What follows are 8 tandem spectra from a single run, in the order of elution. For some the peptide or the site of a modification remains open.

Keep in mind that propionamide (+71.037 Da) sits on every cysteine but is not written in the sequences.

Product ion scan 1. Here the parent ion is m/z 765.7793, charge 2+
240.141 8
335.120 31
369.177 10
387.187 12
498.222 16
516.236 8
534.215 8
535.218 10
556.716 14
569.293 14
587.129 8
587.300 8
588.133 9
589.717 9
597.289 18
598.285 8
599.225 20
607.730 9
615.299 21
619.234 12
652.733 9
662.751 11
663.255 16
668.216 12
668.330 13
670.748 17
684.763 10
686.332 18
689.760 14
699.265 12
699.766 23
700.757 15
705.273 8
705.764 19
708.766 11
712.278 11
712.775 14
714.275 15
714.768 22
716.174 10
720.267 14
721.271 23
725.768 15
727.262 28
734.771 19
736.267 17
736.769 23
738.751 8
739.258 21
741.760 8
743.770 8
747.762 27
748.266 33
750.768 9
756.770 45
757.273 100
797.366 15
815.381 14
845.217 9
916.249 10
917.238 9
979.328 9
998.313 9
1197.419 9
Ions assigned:
- 335.120: y(4)
- 369.177: b(3)-H2O
- 387.187: b(3)
- 498.222: b(4)-H2O
- 516.236: b(4)
- 534.215: y(6)
- 587.300: a(5)
- 589.717: b(10)-H2O 2+
- 597.289: b(5)-H2O
- 615.299: b(5)
- 668.330: b(6)-H2O
- 670.748: b(12) 2+
- 686.332: b(6)
- 699.265: b(13) 2+
- 716.174: y(7)
- 756.770: prec-H2O 2+
- 757.273: prec-NH3 2+
- 797.366: b(7)-H2O
- 815.381: b(7)
- 845.217: y(8)
- 916.249: y(9)
- 979.328: b(8)-H2O
First choice: EKEEVAEEAQSGGD with an iron(III) ion in place of three protons (+52.911 Da) (unlocalised)
Estimated confidence: 90%
Competing matches: none

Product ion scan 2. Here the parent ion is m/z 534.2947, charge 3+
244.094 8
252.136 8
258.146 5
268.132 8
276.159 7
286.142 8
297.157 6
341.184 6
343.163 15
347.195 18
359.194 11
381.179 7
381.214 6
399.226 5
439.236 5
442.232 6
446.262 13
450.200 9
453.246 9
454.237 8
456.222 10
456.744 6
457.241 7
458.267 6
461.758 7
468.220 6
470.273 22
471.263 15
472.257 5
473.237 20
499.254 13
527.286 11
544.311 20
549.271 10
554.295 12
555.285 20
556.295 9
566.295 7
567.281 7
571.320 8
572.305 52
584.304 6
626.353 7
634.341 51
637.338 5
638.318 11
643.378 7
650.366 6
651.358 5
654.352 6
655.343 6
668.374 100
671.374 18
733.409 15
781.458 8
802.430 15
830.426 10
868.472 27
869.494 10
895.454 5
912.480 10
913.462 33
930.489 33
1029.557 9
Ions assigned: none
First choice: unassigned

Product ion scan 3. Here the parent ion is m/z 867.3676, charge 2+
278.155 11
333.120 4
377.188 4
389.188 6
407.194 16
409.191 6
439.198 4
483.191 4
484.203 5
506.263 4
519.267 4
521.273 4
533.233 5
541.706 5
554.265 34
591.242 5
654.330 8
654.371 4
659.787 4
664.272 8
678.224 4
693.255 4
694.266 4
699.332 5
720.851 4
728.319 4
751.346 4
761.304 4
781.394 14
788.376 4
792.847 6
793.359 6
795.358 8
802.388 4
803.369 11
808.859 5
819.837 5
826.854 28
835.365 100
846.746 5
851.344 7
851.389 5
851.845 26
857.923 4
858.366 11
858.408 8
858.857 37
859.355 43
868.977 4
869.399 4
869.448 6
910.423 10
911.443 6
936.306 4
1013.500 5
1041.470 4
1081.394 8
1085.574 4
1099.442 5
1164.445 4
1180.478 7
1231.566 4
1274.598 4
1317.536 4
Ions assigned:
- 278.155: y(2)
- 389.188: a(3)
- 407.194: y(3)
- 554.265: y(4)
- 664.272: b(10) 2+
- 693.255: b(5)
- 781.394: y(6)
- 835.365: prec-CH4SO 2+
- 858.366: prec-H2O 2+
- 858.857: prec-NH3 2+
- 859.355: prec-NH3 2+ 13C
- 910.423: y(7)
- 936.306: b(7)-NH3
- 1041.470: y(8)
- 1081.394: b(8)
- 1180.478: b(9)
- 1317.536: y(10)
First choice: K[+27.9949]MEM[+15.9949]EMEQVFEMK
Estimated confidence: 35%
Competing matches: [+27.9949]-KMEM[+15.9949]EMEQVFEMK, probability 30%
The fragments leave the site open.

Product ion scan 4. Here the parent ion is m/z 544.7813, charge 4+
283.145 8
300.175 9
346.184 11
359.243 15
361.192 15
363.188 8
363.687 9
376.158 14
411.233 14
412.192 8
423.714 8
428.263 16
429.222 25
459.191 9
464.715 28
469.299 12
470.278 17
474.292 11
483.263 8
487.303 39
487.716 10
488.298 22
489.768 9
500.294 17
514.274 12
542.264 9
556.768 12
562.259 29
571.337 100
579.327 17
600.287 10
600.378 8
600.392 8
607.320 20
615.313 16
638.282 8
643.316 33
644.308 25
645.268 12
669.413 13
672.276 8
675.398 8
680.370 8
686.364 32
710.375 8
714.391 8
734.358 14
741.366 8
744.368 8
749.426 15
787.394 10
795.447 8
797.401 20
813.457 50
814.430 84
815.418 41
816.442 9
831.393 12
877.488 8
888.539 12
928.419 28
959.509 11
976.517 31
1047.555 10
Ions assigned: none
First choice: unassigned

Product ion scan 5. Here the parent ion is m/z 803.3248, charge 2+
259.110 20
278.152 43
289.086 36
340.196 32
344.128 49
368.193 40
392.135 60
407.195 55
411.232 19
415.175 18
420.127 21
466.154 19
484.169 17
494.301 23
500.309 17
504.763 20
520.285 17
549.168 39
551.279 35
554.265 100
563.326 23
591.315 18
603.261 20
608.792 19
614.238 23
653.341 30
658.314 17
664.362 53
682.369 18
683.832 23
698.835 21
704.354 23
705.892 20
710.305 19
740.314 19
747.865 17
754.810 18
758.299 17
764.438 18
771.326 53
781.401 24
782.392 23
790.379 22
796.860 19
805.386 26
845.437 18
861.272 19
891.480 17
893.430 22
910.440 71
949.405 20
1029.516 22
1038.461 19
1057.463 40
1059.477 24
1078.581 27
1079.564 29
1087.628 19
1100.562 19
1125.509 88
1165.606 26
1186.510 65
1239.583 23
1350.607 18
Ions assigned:
- 278.152: y(2)
- 289.086: b(2)
- 392.135: a(3)
- 407.195: y(3)
- 420.127: b(3)
- 549.168: b(4)
- 554.265: y(4)
- 653.341: y(5)
- 771.326: prec-CH4SO 2+
- 781.401: y(6)
- 910.440: y(7)
- 1057.463: y(8)
- 1186.510: y(9)
First choice: [+27.9949]-MEMEM[+15.9949]EQVFEMK
Estimated confidence: 85%
Competing matches: none
Calculated monoisotopic mass: 1604.6231 Da
Residues the ladder does not order: M1-E2, M11-K12

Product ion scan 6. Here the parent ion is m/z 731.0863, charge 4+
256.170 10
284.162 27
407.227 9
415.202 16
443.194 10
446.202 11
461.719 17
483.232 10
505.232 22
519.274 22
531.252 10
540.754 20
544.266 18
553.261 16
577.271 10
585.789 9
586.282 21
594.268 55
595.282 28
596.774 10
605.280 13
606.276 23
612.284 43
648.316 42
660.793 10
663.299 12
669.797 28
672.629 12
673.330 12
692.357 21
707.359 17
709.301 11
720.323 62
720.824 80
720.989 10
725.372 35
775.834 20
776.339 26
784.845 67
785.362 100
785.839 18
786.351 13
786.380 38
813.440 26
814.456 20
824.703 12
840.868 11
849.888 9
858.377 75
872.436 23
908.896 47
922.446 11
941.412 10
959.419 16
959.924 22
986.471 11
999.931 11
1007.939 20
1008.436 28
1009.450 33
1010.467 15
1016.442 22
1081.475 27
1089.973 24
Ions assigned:
- 284.162: b(3)-H2O
- 415.202: b(4)-H2O
- 461.719: y(7) 2+
- 505.232: y(8) 2+
- 519.274: y(4)
- 540.754: y(9) 2+
- 605.280: y(10) 2+
- 606.276: y(15) 3+
- 612.284: b(6)-H2O
- 648.316: y(5)
- 660.793: y(11)-H2O 2+
- 669.797: y(11) 2+
- 720.323: y(12) 2+
- 720.824: y(12) 2+ 13C
- 725.372: b(7)-H2O
- 775.834: y(13)-H2O 2+
- 776.339: y(13)-NH3 2+
- 784.845: y(13) 2+
- 785.362: y(6)
- 858.377: y(14) 2+
- 872.436: b(8)-H2O
- 908.896: y(15) 2+
- 922.446: y(7)
- 959.419: y(16) 2+
- 959.924: y(16) 2+ 13C
- 986.471: b(9)-H2O
- 1007.939: y(17)-NH3 2+
- 1008.436: y(17)-NH3 2+ 13C
- 1009.450: y(8)
- 1016.442: y(17) 2+
- 1081.475: y(18)-NH3 2+
- 1089.973: y(18) 2+
First choice: STLMNT[-18.0106]LFNTTFETEEASHHEACVR
Estimated confidence: 40%
Competing matches: ST[-18.0106]LMNTLFNTTFETEEASHHEACVR, probability 30%; S[-18.0106]TLMNTLFNTTFETEEASHHEACVR, probability 20%
The fragments leave the site open.

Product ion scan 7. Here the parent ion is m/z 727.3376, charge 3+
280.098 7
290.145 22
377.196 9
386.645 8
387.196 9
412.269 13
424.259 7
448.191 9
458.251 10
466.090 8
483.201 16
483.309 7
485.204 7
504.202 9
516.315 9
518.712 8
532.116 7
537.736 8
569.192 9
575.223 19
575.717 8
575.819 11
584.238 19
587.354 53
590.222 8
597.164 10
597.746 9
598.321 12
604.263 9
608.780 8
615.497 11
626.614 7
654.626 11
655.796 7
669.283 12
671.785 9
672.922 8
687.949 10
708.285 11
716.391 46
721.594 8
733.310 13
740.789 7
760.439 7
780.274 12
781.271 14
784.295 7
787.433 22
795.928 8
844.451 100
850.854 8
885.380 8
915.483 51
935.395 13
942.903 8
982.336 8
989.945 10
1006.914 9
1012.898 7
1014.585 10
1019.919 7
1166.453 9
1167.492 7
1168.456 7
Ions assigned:
- 290.145: y(2)
- 458.251: y(9) 2+
- 516.315: y(4)
- 587.354: y(5)
- 598.321: b(6)
- 716.391: y(6)
- 787.433: y(7)
- 844.451: y(8)
- 915.483: y(9)
- 989.945: y(19)-NH3 2+
- 1166.453: b(11)
First choice: ALINADELASDVAGAEALLDR plus an iron(III) ion in place of three protons (+52.911 Da), site not determined
Estimated confidence: 40%
Competing matches: none

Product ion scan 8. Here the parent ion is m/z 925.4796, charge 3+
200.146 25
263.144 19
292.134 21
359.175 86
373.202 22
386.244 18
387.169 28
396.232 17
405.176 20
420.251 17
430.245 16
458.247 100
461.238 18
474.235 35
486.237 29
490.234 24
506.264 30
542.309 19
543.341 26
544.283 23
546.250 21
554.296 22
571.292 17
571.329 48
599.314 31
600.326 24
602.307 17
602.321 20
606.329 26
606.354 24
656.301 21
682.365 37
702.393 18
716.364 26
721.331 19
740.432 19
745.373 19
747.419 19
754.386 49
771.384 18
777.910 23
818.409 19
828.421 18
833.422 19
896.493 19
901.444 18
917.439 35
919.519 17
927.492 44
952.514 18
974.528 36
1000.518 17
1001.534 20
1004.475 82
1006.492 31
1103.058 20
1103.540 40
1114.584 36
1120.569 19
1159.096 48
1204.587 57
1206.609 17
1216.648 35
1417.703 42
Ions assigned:
- 359.175: b(3)
- 458.247: b(4)
- 461.238: y(3)-NH3
- 554.296: b(5)-NH3
- 571.329: b(5)
- 602.321: PDLYL internal
- 716.364: PDLYLN internal
- 754.386: y(5)
- 896.493: b(8)
- 917.439: y(6)
- 1004.475: y(7)
- 1103.540: y(8)
- 1159.096: y(20) 2+
- 1204.587: y(9)
- 1417.703: y(12)
First choice: NIMVIPDLYLNAGGVTVSYFEW[+31.9898]LK
Estimated confidence: 40%
Competing matches: none

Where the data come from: Source organism: Homo sapiens. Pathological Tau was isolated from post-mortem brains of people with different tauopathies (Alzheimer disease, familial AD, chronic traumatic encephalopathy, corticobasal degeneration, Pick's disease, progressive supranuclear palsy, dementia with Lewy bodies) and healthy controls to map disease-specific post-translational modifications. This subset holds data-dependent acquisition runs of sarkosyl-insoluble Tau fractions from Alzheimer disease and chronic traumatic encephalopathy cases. Experimental condition: material: cerebral cortex; clinical group: chronic traumatic encephalopathy; extract: sarkosyl-insoluble fraction. The enzyme used for digestion was trypsin. The instrument used was timsTOF Pro.